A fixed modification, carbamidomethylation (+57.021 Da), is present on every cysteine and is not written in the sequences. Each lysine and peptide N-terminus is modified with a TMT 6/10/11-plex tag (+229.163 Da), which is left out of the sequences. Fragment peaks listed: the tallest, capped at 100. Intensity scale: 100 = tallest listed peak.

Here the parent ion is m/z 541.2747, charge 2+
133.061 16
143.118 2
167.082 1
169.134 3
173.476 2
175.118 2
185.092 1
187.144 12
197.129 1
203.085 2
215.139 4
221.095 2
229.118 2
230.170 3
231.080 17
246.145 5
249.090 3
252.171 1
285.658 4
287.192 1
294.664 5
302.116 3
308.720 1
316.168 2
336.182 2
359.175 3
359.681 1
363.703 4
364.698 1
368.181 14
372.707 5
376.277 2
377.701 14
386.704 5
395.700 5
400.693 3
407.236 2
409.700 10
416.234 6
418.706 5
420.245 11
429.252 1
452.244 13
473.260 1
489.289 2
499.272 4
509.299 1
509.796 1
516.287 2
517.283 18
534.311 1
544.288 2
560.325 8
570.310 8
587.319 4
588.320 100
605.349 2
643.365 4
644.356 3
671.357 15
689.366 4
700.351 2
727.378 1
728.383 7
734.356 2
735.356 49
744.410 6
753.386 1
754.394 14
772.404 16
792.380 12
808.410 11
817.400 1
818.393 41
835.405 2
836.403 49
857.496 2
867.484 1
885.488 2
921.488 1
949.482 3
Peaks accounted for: 133.06 is y1 +N | 246.15 is y2 +I | 287.19 is b1 +G | 416.23 is b2 +E | 517.28 is b3 +T | 588.32 is b4 +A | 735.36 is b5 +M(ox) | 836.40 is b6 +T | 949.48 is b7 +I | 229.12 is y2-NH3 | 499.27 is b3-H2O | 570.31 is b4-H2O | 671.36 is b5-CH4SO | 772.40 is b6-CH4SO | 818.39 is b6-H2O | 885.49 is b7-CH4SO | 489.29 is a3 | 560.33 is a4 | 808.41 is a6 | 921.49 is a7 | 187.14 is internal-TI-CO | 197.13 is internal-TI-H2O | 215.14 is internal-TI | 221.10 is internal-M(ox)T-CO | 231.08 is internal-M(ox)T-H2O | 249.09 is internal-M(ox)T | 230.17 is cleaved tag
Matches:
1. GETAM(ox)TIN	high
PTMs: oxidation on M5
Elemental formula: C41[13C]4H77N10[15N]O17S
Theoretical neutral mass: 1080.5324 Da
Bond coverage: 7 of 7
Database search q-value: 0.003
Organism: Escherichia coli
Observed mass: 1080.535 Da
Specificity: one end was not made by the enzyme

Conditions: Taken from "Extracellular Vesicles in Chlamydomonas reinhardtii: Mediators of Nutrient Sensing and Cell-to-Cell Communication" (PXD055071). Material from Chlamydomonas reinhardtii was analysed. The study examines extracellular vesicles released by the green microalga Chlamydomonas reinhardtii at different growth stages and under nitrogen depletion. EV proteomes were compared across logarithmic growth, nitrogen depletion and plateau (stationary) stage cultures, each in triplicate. Sample details: material: extracellular vesicles from culture medium. Digested with trypsin. Precursors were fragmented using HCD; instrument: Orbitrap Fusion.